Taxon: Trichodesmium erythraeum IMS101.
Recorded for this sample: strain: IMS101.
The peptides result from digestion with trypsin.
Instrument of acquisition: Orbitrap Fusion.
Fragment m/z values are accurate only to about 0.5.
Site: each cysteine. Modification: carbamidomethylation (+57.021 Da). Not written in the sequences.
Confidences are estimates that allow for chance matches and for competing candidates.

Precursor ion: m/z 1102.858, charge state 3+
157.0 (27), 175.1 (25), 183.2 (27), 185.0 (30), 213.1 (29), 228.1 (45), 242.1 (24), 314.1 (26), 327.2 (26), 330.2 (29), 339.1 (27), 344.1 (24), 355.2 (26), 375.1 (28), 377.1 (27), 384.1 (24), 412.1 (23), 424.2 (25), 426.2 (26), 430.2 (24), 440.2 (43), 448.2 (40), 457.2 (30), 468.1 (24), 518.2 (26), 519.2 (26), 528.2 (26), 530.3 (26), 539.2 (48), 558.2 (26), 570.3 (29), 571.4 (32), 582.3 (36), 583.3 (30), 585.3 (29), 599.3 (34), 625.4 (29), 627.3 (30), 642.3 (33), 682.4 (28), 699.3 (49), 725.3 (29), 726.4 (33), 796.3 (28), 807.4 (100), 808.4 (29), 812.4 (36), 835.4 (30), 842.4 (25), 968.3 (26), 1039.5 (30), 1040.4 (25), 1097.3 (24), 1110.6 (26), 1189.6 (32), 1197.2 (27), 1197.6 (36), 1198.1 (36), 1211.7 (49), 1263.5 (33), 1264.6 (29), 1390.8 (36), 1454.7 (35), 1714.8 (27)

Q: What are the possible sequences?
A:
1. VGAVDDLATGQSTFMVEMNETANILNHATEK: 99%

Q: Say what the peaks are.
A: 377.1 = y3; 448.2 = y4; 585.3 = y5; 699.3 = y6; 812.4 = y7; 1039.5 = y9; 1110.6 = y10; 1211.7 = y11; 1454.7 = y13; 1714.8 = y15; 157.0 = b2; 228.1 = b3; 327.2 = b4; 842.4 = b9; 430.2 = y4-H2O; 424.2 = b5-H2O; 539.2 = b6-H2O; 1197.6 = b13-H2O; 642.3 = a7

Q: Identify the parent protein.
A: DNA mismatch repair protein MutS (mutS, Q10YG4), residues 722 to 752.

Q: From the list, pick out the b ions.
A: b2, b3, b4 and b9.

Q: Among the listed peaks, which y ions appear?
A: y3, y4, y5, y6, y7, y9, y10, y11, y13 and y15.

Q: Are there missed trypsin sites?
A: It has none.